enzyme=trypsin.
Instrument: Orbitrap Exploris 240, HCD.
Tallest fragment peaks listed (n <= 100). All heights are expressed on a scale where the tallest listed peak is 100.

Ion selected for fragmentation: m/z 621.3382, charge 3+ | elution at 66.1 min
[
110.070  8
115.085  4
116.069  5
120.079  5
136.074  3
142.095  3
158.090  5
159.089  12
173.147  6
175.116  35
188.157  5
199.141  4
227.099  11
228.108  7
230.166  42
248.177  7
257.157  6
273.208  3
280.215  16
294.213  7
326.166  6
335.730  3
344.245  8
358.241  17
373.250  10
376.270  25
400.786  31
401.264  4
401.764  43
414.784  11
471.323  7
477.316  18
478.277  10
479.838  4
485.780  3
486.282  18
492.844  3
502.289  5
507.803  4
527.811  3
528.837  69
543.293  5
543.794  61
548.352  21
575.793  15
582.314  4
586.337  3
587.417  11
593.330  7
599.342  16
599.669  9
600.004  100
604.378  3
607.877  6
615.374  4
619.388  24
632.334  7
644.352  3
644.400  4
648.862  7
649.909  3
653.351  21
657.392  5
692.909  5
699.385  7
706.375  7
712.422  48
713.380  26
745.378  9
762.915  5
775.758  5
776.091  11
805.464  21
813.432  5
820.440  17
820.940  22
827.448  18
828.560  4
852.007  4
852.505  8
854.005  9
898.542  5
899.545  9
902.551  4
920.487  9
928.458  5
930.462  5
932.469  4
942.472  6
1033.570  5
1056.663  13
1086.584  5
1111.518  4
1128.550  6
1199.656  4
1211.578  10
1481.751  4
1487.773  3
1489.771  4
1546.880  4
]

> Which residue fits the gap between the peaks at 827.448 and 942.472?
The difference is 115.024, which corresponds to aspartate (D), residue mass 115.027.

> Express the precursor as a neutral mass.
Taking the proton mass 1.00728 off the m/z and then multiplying by 3 gives 1860.993 Da.

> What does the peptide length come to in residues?
It has 11 residues.

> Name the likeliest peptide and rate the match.
1. (tmt)-K(tmt)M(ox)WDDLPEVVR (99%)

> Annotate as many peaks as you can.
* 158.090 = y1-NH3
* 159.089 = Imm-W
* 175.116 = y1
* 230.166 = intact tag
* 257.157 = y2-NH3
* 294.213 = b1++
* 373.250 = y3
* 502.289 = y4
* 575.793 = b5++
* 582.314 = y5-NH3
* 587.417 = b1
* 599.342 = y5
* 600.004 = p-CH4SO+++
* 632.334 = b6++
* 712.422 = y6
* 745.378 = b8++
* 827.448 = y7
* 942.472 = y8
* 1086.584 = b5-CH4SO
* 1111.518 = y9-NH3
* 1128.550 = y9
* 1199.656 = b6-CH4SO
* 1211.578 = y10-CH4SO
Looks chimeric with: (tmt)-K(tmt)QILDWAATK(tmt) [z=3] - y1 376.270, y2 477.316, y3 548.352, y4 619.388, y5 805.464, b3 828.560, y6 920.487, y7 1033.570, b5 1056.663